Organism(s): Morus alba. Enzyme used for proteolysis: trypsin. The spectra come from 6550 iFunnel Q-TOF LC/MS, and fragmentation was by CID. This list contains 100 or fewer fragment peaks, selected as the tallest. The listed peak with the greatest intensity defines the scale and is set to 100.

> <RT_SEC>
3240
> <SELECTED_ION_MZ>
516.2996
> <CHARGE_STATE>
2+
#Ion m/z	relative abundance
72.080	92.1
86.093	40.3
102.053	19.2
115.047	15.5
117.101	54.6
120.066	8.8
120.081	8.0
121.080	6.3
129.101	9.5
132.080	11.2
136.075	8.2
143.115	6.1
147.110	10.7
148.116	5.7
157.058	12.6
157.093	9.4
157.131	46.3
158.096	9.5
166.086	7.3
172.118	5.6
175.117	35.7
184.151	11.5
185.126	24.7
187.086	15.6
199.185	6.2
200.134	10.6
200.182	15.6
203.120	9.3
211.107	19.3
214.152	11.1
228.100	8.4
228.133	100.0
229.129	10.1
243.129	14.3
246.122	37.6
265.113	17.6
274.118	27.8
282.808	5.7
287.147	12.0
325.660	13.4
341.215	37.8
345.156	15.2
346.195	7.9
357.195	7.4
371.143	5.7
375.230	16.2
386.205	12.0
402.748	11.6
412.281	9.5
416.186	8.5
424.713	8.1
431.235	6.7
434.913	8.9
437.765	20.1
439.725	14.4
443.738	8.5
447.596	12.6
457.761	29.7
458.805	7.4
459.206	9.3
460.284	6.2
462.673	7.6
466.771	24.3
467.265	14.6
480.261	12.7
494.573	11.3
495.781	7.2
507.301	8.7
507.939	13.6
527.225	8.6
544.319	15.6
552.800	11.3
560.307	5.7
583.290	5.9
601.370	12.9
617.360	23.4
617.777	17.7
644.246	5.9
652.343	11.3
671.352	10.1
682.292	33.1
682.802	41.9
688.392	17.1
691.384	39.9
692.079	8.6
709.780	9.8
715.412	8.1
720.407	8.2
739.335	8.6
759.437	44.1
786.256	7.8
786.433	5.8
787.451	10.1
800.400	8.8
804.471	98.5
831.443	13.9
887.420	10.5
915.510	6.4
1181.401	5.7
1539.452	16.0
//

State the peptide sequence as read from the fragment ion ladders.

The precursor at m/z 516.2996 with charge 2+ has a neutral mass of 1030.585 Da.

Starting from water plus a proton (19.018), the y series reads from the C-terminus:
y1 175.117: +156.099 = R
y? 431.235: +256.118 = perhaps Q + Q
y? 544.319: +113.084 = L/I
y? 691.384: +147.065 = F
y? 804.471: +113.087 = L/I
Final y -> MH+: 227.12 = tentatively A + R, or L/I + N, or Q + V, order unknown

b ladder (N-terminus first), start = proton (1.007):
b2 228.133: +227.126 = tentatively A + R, or L/I + N, or Q + V, order unknown
b3 341.215: +113.082 = L/I
b5 601.370: +260.155 = tentatively F + L/I, order unknown
b6 715.412: +114.042 = N
End of the b ladder to MH+ - H2O: 298.17 = a gap (residues unknown)

Across the two ladders, b 715.412 to the complement of y 175.117: 142.07 = perhaps A + A

Result: [gap 227.126]LFLN[gap 142.07]R, incomplete where a mass is shown. Any L could be I.

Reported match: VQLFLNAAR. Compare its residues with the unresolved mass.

- VQ: calculated 227.127, observed 227.126
- AA: calculated 142.074, observed 142.07
The peptide's calculated mass is 1030.592 Da.

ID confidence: 90%
What each peak is:
72.080: imm V
86.093: imm L/I
120.081: imm F
175.117: y1
211.107: b2-NH3
228.133: b2
229.129: y2-NH3
341.215: b3
346.195: y6++
431.235: y4
466.771: y8++
507.301: precursor-H2O++
544.319: y5
601.370: b5
691.384: y6
715.412: b6
787.451: y7-NH3
804.471: y7
915.510: y8-NH3